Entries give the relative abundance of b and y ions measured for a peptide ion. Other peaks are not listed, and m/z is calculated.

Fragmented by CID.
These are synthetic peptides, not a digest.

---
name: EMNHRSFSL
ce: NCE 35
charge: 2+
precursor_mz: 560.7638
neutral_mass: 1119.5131
mass: [219.13,373.70,430.72,451.70,495.22,496.24,609.34,668.29,746.39,860.44]
h: [17,17,42,33,100,25,42,17,33,25]
annotation: ["y2","y6(2+)","y7(2+)","b7(2+)","b8(2+)","y8(2+)","y5","b5","y6","y7"]

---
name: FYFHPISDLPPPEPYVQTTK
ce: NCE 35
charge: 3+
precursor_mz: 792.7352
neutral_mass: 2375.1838
mass: [418.73,531.78,560.78,576.34,580.30,595.27,609.30,628.83,657.83,685.37,706.36,770.88,836.45,891.47,950.47,965.49,1007.46,1014.50,1062.55,1065.02,1120.55,1159.60,1217.60,1256.65,1540.75]
h: [4,3,7,1,18,6,20,100,14,3,2,13,11,2,2,1,3,2,16,3,72,30,8,4,1]
annotation: ["y7(2+)","y9(2+)","b9(2+)","y5","y10(2+)","b4","b10(2+)","y11(2+)","b11(2+)","y12(2+)","b12(2+)","b13(2+)","y7","y16(2+)","b16(2+)","y8","b8","b17(2+)","y9","b18(2+)","b9","y10","b10","y11","b13"]

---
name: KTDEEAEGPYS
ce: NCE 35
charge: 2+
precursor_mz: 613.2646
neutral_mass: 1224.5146
mass: [269.11,345.18,366.17,402.17,423.19,430.69,474.22,479.21,552.23,560.74,603.26,623.27,674.30,752.31,803.34,860.36,881.35,957.42,996.38,1097.43,1120.48]
h: [3,2,12,1,49,2,14,13,39,100,6,11,25,6,80,25,2,3,2,1,8]
annotation: ["y2","b3","y3","b7(2+)","y4","b8(2+)","b4","b9(2+)","y5","b10(2+)","b5","y6","b6","y7","b7","b8","y8","b9","y9","y10","b10"]

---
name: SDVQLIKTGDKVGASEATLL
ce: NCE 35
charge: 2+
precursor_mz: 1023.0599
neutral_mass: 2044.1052
mass: [302.13,417.27,430.19,529.28,543.28,546.31,552.30,593.33,631.34,633.35,656.36,671.37,695.38,704.38,706.89,750.41,751.92,761.40,784.46,808.47,814.93,850.45,860.47,872.50,885.50,900.97,922.03,942.53,957.51,979.54,988.57,1057.55,1103.59,1160.62,1185.65,1261.66,1284.72,1341.74,1389.76,1412.77,1499.81,1502.84,1615.93,1628.85,1699.89,1800.93]
h: [3,2,8,1,53,2,3,2,2,4,44,3,4,4,3,4,4,8,8,8,4,23,10,13,32,34,96,12,100,16,50,51,9,31,22,41,48,13,53,30,9,25,3,6,2,2]
annotation: ["b3","y4","b4","b10(2+)","b5","y5","y11(2+)","b11(2+)","y13(2+)","y6","b6","b13(2+)","y14(2+)","y7","b14(2+)","b15(2+)","y15(2+)","y8","b7","y16(2+)","b16(2+)","b17(2+)","y9","y17(2+)","b8","b18(2+)","y18(2+)","b9","b19(2+)","y19(2+)","y10","b10","y11","y12","b11","y13","b12","b13","y14","b14","b15","y15","y16","b16","b17","b18"]

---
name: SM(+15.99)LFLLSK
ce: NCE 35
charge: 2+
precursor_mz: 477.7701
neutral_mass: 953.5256
mass: [147.11,234.14,235.07,347.23,348.16,434.25,460.31,495.23,607.38,608.31,720.47,721.40,808.43]
h: [4,14,32,13,19,13,32,4,39,17,100,42,5]
annotation: ["y1","y2","b2","y3","b3","y7(2+)","y4","b4","y5","b5","y6","b6","b7"]

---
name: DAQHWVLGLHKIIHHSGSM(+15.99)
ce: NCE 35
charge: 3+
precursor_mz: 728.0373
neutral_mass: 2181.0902
mass: [253.09,310.11,315.13,319.64,369.17,397.14,425.71,449.22,452.19,454.22,513.26,534.20,579.30,581.79,638.27,643.34,666.85,671.26,699.89,737.34,756.43,772.92,784.34,824.96,850.42,865.96,893.49,897.42,907.44,934.49,937.00,965.51,998.52,1009.03,1020.53,1025.52,1157.59,1162.58]
h: [4,3,3,1,6,10,3,1,24,3,9,30,22,19,37,79,43,45,69,18,25,48,31,45,18,100,45,52,22,81,12,10,6,9,24,19,7,4]
annotation: ["y2","y3","b3","b5(2+)","b6(2+)","y4","b7(2+)","y8(2+)","b4","b8(2+)","y9(2+)","y5","b10(2+)","y10(2+)","b5","b11(2+)","y12(2+)","y6","b12(2+)","b6","b13(2+)","y14(2+)","y7","b14(2+)","b7","y15(2+)","b15(2+)","y8","b8","y16(2+)","b16(2+)","b17(2+)","y17(2+)","b18(2+)","b9","y9","b10","y10"]

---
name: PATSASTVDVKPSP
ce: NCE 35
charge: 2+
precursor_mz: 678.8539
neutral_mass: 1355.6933
mass: [203.10,270.14,428.21,515.25,527.32,529.28,544.29,577.81,594.81,616.29,621.32,630.33,642.35,830.39,842.46,929.46,1087.56,1154.61,1188.61,1259.65]
h: [18,15,14,100,8,10,1,6,5,4,5,4,10,1,45,56,26,29,38,5]
annotation: ["y2","b3","b5","b6","y5","b11(2+)","y11(2+)","b12(2+)","y12(2+)","b7","b13(2+)","y13(2+)","y6","b9","y8","b10","y11","b12","y12","y13"]

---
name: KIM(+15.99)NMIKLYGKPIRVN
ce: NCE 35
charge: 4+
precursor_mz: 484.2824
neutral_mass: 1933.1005
mass: [195.11,232.13,242.19,242.83,252.14,261.83,299.69,316.19,317.66,353.88,363.73,374.20,384.55,388.23,389.22,392.25,396.58,403.56,434.27,438.25,446.25,473.78,494.79,501.31,503.26,516.30,530.32,564.98,568.33,576.32,594.37,598.37,601.36,602.68,604.83,634.31,650.91,668.88,716.43,717.40,726.46,747.39,773.45,783.48,875.48,1208.65]
h: [4,1,7,6,2,2,64,2,3,7,3,3,4,10,7,6,5,3,16,5,28,14,6,16,13,4,26,12,6,16,22,100,13,55,18,22,8,79,3,2,3,17,6,9,2,1]
annotation: ["b3(2+)","y2","b2","y6(3+)","b4(2+)","y7(3+)","y5(2+)","y8(3+)","b5(2+)","y9(3+)","y6(2+)","b6(2+)","b9(3+)","y3","b3","y7(2+)","y10(3+)","b10(3+)","y11(3+)","b7(2+)","b11(3+)","y8(2+)","b8(2+)","y4","b4","b13(3+)","y9(2+)","y14(3+)","b14(3+)","b9(2+)","y10(2+)","y5","b15(3+)","y15(3+)","b10(2+)","b5","y11(2+)","b11(2+)","y12(2+)","b12(2+)","y6","b6","y13(2+)","y7","b7","b10"]

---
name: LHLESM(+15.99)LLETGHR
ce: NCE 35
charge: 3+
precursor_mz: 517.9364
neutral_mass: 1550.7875
mass: [175.12,235.63,251.15,300.15,312.18,356.69,364.23,369.20,413.23,420.72,470.25,477.26,486.75,493.28,530.27,541.78,580.31,592.30,594.79,599.29,651.33,689.35,712.37,719.86,727.34,825.46,840.43,953.51,1082.56]
h: [2,4,23,4,3,6,12,13,4,11,28,9,1,3,3,3,1,3,13,54,100,3,13,4,16,3,30,4,2]
annotation: ["y1","y4(2+)","b2","y5(2+)","y2","y6(2+)","b3","y3","y7(2+)","b7(2+)","y4","b8(2+)","y8(2+)","b4","y9(2+)","b9(2+)","b5","b10(2+)","y10(2+)","y5","y11(2+)","b12(2+)","y6","y12(2+)","b6","y7","b7","b8","b9"]

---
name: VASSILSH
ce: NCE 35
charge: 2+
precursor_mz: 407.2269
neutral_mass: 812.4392
mass: [171.11,243.11,258.14,322.17,356.19,357.69,458.26,469.28,556.31,643.34,714.38]
h: [32,5,5,5,15,5,7,7,10,100,10]
annotation: ["b2","y2","b3","y6(2+)","y3","y7(2+)","b5","y4","y5","y6","y7"]

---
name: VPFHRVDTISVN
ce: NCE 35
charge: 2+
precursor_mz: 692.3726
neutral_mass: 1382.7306
mass: [232.13,319.16,344.20,426.23,432.25,476.75,481.26,520.78,533.29,576.81,594.31,626.35,637.36,642.84,648.32,736.43,851.45,903.49,952.50,1040.55,1065.58,1152.62,1187.62,1251.68]
h: [3,6,1,3,3,7,4,4,24,71,7,100,7,35,3,7,21,8,6,8,39,7,7,4]
annotation: ["y2","y3","b3","b7(2+)","y4","b8(2+)","b4","y9(2+)","y5","b10(2+)","y10(2+)","b11(2+)","b5","y11(2+)","y6","b6","b7","y8","b8","y9","b9","b10","y10","b11"]

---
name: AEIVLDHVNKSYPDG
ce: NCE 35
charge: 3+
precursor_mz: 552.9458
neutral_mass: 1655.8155
mass: [201.09,288.12,314.17,413.24,526.32,566.26,622.80,672.33,685.36,728.88,780.35,791.40,793.40]
h: [17,6,8,5,3,8,18,88,5,100,2,6,5]
annotation: ["b2","y3","b3","b4","b5","y10(2+)","y11(2+)","y12(2+)","b12(2+)","y13(2+)","y7","b14(2+)","y14(2+)"]